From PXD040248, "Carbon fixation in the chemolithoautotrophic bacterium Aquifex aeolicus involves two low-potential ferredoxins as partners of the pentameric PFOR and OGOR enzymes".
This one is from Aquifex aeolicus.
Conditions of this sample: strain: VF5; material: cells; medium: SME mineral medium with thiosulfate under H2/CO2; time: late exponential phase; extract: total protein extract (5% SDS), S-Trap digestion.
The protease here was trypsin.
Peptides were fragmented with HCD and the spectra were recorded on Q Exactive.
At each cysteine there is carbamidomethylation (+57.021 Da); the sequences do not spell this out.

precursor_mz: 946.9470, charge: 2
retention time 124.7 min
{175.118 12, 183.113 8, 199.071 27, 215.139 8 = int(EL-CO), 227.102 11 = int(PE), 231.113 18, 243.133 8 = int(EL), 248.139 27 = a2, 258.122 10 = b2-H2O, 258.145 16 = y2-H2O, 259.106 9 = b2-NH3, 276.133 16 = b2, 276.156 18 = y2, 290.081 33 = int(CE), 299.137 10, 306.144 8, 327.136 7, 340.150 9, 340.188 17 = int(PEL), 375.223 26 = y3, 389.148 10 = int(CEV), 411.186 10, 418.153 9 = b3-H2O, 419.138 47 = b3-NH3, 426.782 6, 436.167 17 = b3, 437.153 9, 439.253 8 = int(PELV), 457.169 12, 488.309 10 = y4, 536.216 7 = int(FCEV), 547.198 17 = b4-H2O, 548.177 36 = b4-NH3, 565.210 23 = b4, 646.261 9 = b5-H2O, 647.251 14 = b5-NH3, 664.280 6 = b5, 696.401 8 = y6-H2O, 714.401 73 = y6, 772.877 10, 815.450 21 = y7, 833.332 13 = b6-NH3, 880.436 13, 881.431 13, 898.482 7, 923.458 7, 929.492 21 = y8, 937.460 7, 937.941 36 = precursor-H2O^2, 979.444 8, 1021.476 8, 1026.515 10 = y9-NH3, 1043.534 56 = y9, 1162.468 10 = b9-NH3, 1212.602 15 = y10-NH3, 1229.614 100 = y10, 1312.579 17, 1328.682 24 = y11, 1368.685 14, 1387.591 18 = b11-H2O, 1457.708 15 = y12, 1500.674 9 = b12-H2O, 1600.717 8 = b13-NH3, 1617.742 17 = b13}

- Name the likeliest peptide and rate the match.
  {"QFCEVWNNTPELVEK": "very high"}